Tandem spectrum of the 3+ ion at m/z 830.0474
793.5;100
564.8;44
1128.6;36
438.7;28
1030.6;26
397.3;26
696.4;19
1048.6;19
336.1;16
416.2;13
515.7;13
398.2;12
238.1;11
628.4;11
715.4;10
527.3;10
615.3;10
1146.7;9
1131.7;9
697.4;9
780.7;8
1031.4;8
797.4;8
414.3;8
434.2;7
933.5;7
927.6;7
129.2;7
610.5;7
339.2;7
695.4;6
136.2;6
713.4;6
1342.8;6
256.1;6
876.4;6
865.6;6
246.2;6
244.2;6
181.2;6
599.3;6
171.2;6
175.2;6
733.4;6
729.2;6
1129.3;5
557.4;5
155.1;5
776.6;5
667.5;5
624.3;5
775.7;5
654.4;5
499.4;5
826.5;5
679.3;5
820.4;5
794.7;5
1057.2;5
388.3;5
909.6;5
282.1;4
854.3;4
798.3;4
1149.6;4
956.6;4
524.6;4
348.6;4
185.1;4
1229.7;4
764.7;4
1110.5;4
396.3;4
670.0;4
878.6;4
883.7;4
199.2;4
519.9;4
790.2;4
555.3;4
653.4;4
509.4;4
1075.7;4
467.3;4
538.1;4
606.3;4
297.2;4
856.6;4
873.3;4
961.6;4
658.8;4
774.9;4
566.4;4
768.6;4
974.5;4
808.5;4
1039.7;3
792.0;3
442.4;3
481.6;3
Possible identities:
  SGTSTPTTPGSTAITPGT[Phospho]PPSYSSR (prob. 0.99)
Monoisotopic mass: 2487.1166 Da; Error: +1.5 ppm; Share of listed intensity explained: 51%; Backbone bonds with an ion: 9 of 24; Protein: Microtubule-associated protein 2 (MAP2, P11137); Position in protein: 1588-1612; Protein's organism: Homo sapiens; Observed mass: 2487.120 Da; Order not fixed by the main ion series: S1-T3, S4-T5, P6-T8, P9-A13, I14-T15, P16-T18, S21-S24
Interpreted peaks: Y immonium at 136.2 | y1 at 175.2 | y2-H2O at 244.2 | b3 at 246.2 | y7++ at 397.3 | b5-H2O at 416.2 | b5 at 434.2 | y8-H3PO4++ at 438.7 | y9-H3PO4++ at 467.3 | b13-H2O++ or y10++ at 564.8 | y11-H3PO4++ at 566.4 | y5 at 599.3 | y11++ or b7-NH3 at 615.3 | y6 at 696.4 | y6 iso1 at 697.4 | b8-H2O at 715.4 | b8 at 733.4 | y7 at 793.5 | y7 iso1 at 794.7 | parent-H3PO4+++ at 797.4 | y8-H3PO4 at 876.4 | y17++ at 878.6 | y9-H3PO4 at 933.5 | y10-H3PO4 at 1030.6 | y10-H2O at 1110.5 | y10 at 1128.6 | y11-H3PO4 at 1131.7 | b13 at 1146.7

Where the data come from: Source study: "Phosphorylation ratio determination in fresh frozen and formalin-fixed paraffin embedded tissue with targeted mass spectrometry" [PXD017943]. Organism(s): Homo sapiens. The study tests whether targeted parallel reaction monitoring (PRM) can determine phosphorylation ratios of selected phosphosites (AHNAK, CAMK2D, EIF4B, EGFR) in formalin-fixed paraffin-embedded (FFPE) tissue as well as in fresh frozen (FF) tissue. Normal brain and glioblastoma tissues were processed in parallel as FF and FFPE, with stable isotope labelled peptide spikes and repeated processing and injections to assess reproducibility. Conditions of this sample: material: formalin-fixed paraffin-embedded brain tissue; clinical group: glioblastoma multiforme. Spectra were acquired on Orbitrap Fusion Lumos. Fragment masses are of low resolution, good to about 0.5 m/z.